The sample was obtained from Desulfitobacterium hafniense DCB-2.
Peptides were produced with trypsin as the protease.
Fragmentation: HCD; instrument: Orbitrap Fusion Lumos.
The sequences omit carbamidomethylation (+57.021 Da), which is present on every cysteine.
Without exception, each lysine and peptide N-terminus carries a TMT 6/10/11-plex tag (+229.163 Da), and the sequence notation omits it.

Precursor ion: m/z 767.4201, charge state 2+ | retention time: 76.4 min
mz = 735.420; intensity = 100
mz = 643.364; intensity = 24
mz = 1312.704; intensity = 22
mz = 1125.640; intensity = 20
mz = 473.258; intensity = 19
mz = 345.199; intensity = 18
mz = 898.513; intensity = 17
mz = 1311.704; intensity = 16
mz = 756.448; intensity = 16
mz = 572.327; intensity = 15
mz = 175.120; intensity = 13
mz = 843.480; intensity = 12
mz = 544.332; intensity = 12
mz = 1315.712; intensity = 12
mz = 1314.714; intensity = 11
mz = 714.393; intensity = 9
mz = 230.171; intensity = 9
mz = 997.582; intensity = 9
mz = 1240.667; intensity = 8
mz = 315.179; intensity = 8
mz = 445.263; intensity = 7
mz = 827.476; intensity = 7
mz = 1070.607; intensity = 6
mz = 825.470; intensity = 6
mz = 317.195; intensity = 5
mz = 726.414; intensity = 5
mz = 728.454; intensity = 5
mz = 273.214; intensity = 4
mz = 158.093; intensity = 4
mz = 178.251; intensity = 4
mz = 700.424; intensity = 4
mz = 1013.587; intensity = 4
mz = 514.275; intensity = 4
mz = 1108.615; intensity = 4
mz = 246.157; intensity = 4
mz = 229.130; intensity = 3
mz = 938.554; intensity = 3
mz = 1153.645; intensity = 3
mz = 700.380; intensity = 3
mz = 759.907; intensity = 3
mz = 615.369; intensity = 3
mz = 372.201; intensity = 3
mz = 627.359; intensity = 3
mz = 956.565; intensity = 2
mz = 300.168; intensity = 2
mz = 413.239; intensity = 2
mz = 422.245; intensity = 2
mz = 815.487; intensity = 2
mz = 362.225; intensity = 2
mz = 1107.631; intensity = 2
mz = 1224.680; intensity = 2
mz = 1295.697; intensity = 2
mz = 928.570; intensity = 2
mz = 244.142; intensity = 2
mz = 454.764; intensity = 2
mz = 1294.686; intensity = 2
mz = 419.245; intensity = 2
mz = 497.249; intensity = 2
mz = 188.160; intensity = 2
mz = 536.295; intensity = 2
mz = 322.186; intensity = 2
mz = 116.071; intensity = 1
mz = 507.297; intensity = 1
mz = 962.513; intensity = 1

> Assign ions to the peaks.
735.420 → parent-CH4SO++
643.364 → b4
1125.640 → y12-CH4SO
473.258 → b2
345.199 → b1
898.513 → y10-CH4SO
756.448 → b5
572.327 → b3
175.120 → y1
843.480 → b6
544.332 → a3
714.393 → y8-CH4SO
230.171 → cleaved tag
997.582 → y11-CH4SO
445.263 → a2
827.476 → y9-CH4SO
1070.607 → b9
825.470 → b6-H2O
317.195 → y3
728.454 → a5
158.093 → y1-NH3
1013.587 → b8
514.275 → y6-CH4SO
246.157 → y2
229.130 → y2-NH3
938.554 → b7-H2O
1153.645 → b10-CH4SO
615.369 → a4
627.359 → y7-CH4SO
956.565 → b7
300.168 → y3-NH3
815.487 → a6
1224.680 → b11-CH4SO
928.570 → a7
962.513 → y10

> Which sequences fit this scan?
DQVAISLGGM(+15.99)AAR
Chance of being right: 0.99
Lower-ranked matches: none

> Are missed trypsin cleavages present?
None present.

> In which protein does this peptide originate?
Nitrite and sulphite reductase 4Fe-4S region (Dhaf_0868, B8FX45), residues 284 to 296.

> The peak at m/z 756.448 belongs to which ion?
The ion at m/z 756.448 is b5, corresponding to the first 5 residues (DQVAI), charge 1+.